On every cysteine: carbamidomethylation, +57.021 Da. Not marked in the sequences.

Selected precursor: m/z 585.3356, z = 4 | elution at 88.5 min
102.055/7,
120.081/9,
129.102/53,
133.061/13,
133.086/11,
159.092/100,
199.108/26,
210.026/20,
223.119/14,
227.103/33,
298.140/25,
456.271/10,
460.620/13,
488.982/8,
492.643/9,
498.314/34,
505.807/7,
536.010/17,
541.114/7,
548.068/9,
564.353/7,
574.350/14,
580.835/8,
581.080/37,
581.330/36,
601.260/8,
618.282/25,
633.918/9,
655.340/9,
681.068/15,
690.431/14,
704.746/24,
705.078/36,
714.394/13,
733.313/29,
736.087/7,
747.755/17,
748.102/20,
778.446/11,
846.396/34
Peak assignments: 133.061 -> y1 +N; 618.282 -> y6; 733.313 -> y7 +D; 846.396 -> y8 +L; 714.394 -> y13(2+); 778.446 -> y14(2+) +K; 681.068 -> y18(3+); 704.746 -> y19(3+) +A; 747.755 -> y20(3+) +E; 227.103 -> b2 +PE; 298.140 -> b3 +A; 655.340 -> b6 +PFL; 456.271 -> b8(2+) +KK; 505.807 -> b9(2+) +V; 690.431 -> b12(2+) +IQK; 460.620 -> b12(3+); 498.314 -> b13(3+) +I; 536.010 -> b14(3+) +L; 574.350 -> b15(3+) +D; 736.087 -> b20(3+); 601.260 -> y6-17; 199.108 -> a2; 580.835 -> precursor-18(4+); 581.080 -> precursor-17(4+); 102.055 -> imm E; 120.081 -> imm F; 581.330 -> precursor-17(4+)+i; 705.078 -> y19(3+)+i
Best candidate: PEAPFLKKVIQKILDGGNKEN
Match confidence: 99%
Runners-up: none close
Mods: none; Molecular formula: C106H176N28O31; Precursor mass error: +3.3 ppm; Matched intensity: 66%; Bonds covered: 12 of 20; Protein match: C-X-C motif chemokine 5 (CXCL5, P42830); Position in protein: 94-114; Stretches of unproven order: P4-L6, I10-K12, G16-E20

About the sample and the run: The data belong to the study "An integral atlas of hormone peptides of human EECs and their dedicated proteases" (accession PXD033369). The specimen is from Homo sapiens. Human ileum-derived organoids with doxycycline-inducible NEUROG3 were differentiated into enteroendocrine cells to study prohormone processing. CRISPR-Cas9 knockouts of hormone-processing proteases (PCSK1, PCSK2, PCSK1/PCSK2, CPE, CPB1 and others) were compared with parental and wild-type sibling clones by peptidomics of intracellular lysates and stimulated secretomes, in technical triplicates. Sample conditions: genotype: CPE knockout. The workflow contained no protease digestion step. Note that the instrument was Orbitrap Exploris 480.